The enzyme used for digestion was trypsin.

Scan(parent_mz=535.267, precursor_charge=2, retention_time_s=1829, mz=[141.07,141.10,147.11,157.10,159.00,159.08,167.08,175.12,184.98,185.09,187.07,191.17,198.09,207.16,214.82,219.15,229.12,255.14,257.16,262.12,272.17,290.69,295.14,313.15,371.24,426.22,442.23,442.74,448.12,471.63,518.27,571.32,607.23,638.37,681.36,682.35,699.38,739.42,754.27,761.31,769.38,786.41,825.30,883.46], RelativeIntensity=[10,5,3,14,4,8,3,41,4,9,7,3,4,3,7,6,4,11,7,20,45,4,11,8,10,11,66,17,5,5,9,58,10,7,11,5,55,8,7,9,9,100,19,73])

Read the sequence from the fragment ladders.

Precursor (2+) at m/z 535.267: neutral mass 1068.519 Da.

y ladder, read from the C-terminal end, beginning with water plus a proton (19.018):
y1 175.12: +156.10 = R
y2 272.17: +97.05 = P
y3 371.24: +99.07 = V
y5 571.32: +200.08 = a gap (could be A + E, or C + P, in either order)
y6 699.38: +128.06 = Q
y7 786.41: +87.03 = S
y8 883.46: +97.05 = P
From: last y ion; to: whole peptide (MH+); difference: 186.07 = a gap (could be W, or A + D, or E + G, in either order)

These singly charged ions give only part of the sequence: [gap 186.07]PSQ[gap 200.08]VPR.

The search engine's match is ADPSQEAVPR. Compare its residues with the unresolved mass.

AD accounts for the 186.07 gap (calc. 186.064).
EA accounts for the 200.08 gap (calc. 200.080).
The peptide's calculated mass is 1068.520 Da.

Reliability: 0.99
What each peak is:
y7 786.41
y8 883.46
y8^2 442.23
y5 571.32
y6 699.38
y2 272.17
y1 175.12
internal PSQ-H2O 295.14
y2-NH3 255.14
y6-H2O 681.36
y3 371.24
internal PS 185.09
y7-NH3 769.38
a2 159.08
internal PSQ 313.15
b2 187.07
y6-NH3 682.35
internal PS-H2O 167.08